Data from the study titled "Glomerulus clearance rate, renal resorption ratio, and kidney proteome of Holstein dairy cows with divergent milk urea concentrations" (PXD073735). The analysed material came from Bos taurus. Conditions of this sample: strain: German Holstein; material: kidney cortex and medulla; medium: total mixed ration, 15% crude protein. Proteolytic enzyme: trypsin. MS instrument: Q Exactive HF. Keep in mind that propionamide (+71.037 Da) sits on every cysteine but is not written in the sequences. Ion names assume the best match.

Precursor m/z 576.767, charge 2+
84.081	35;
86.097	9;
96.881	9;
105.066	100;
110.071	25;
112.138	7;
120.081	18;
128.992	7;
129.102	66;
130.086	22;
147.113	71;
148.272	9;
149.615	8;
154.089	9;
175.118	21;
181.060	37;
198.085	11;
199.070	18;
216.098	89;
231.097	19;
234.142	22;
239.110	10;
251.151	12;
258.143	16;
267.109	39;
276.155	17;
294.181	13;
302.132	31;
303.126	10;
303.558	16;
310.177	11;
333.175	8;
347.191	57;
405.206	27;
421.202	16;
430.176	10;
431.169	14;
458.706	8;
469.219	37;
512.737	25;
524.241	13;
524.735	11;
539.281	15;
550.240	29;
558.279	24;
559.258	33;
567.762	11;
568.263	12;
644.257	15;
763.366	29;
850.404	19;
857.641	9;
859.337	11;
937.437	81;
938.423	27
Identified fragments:
imm. K-NH3 84.081
imm. H 110.071
imm. F 120.081
y1-H2O 129.102
y1-NH3 130.086
y1 147.113
b2-H2O 198.085
b2-NH3 199.070
b2 216.098
y2 294.181
b3 303.126
b9++ 430.176
y9++ 469.219
y10-H2O++ 524.241
y10-NH3++ 524.735
y5 539.281
precursor-H2O++ 567.762
precursor-NH3++ 568.263
y7 763.366
y8 850.404
b9 859.337
y9 937.437
Best candidate: SQSSSHSSAFK
Reliability: firm
Mods: none
Intensity explained: 47%
Bond coverage: 6 of 10
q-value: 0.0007
Source protein: Complement component C6 (C6, Q29RU4)
Organism: Bos taurus
Measured neutral mass: 1151.519 Da
Order taken from the database: S1-Q2, S5-H6, S7-A9